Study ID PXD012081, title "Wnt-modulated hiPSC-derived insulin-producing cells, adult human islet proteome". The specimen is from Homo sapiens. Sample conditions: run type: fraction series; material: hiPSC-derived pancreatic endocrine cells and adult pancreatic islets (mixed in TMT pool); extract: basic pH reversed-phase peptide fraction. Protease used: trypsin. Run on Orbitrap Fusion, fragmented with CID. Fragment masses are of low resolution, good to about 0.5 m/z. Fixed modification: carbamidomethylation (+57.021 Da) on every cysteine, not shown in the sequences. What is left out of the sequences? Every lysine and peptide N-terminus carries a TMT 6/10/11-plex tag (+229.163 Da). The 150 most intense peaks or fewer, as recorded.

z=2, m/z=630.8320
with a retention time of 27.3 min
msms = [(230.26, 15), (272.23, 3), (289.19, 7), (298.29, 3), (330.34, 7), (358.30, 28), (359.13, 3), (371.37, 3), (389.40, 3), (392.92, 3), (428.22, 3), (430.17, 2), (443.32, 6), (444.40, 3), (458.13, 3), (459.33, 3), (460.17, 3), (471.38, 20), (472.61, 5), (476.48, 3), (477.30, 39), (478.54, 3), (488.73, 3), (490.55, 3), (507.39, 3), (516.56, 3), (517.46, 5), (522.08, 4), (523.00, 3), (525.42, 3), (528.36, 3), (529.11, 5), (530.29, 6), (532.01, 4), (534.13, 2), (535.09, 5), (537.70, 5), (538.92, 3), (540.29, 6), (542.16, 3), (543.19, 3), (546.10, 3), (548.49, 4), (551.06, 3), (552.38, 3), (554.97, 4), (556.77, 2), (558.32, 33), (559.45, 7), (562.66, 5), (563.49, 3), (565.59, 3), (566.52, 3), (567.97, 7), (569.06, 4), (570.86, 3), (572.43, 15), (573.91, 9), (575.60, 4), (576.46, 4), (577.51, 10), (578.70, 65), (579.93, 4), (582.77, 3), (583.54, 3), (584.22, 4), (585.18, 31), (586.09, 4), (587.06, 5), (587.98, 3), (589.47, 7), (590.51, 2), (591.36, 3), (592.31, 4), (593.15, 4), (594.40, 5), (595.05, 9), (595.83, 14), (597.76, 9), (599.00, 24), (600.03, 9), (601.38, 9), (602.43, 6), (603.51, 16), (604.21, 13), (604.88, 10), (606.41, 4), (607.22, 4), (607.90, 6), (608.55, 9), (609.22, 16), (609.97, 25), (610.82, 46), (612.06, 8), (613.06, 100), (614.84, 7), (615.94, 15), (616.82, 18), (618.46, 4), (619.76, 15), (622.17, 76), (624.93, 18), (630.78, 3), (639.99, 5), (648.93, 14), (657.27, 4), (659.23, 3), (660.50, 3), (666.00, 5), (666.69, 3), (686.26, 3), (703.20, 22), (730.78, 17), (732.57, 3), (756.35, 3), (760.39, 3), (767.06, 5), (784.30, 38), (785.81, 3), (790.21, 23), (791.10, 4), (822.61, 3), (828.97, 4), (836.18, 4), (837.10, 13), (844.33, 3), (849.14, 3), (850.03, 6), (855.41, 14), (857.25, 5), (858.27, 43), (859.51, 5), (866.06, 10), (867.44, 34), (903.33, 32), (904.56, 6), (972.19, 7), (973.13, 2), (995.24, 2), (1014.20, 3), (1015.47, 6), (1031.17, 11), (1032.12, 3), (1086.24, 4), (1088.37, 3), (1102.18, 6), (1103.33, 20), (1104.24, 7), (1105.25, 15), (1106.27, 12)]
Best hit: QLSPEACAR (confidence 99%)
Elemental formula: C49[13C]4H90N15[15N]O17S; Mass error: -0.1 ppm; Explained intensity: 25%; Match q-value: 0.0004; Species: Homo sapiens
Fragment matches: 477.30 is y4+ | 703.20 is y6+ | 790.21 is y7+ | 903.33 is y8+ | 358.30 is b1+ | 471.38 is b2+ | 558.32 is b3+ | 784.30 is b5+ | 855.41 is b6+ | 1015.47 is b7+ | 540.29 is b3-H2O+ | 530.29 is a3+ | 622.17 is prec-H2O++ | 359.13 is b1+ 13C | 559.45 is b3+ 13C | 791.10 is y7+ 13C